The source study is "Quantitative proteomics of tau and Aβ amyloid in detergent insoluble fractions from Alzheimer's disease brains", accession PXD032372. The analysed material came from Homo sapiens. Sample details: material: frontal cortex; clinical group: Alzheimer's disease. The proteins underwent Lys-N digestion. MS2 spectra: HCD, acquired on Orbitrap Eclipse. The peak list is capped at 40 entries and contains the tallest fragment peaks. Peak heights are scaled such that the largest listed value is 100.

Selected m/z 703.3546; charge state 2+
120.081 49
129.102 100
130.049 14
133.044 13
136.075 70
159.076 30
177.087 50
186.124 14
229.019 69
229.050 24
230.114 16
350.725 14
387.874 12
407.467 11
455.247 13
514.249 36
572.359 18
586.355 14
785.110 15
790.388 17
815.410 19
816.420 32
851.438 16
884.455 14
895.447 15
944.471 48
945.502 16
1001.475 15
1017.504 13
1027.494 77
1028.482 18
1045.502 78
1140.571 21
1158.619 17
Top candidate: KTIDDLEETLASA, probability 90%
PTMs: none; Molecular formula: C59H100N14O25; Cleavages seen: 4 of 12; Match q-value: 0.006; Neutral mass: 1404.695 Da
Peak annotations: 159.076 y2-H2O, 177.087 y2, 230.114 y3-H2O, 514.249 b9-H2O 2+, 815.410 b7, 944.471 b8, 1017.504 a9, 1027.494 b9-H2O, 1028.482 b9-NH3, 1045.502 b9, 1140.571 b10-H2O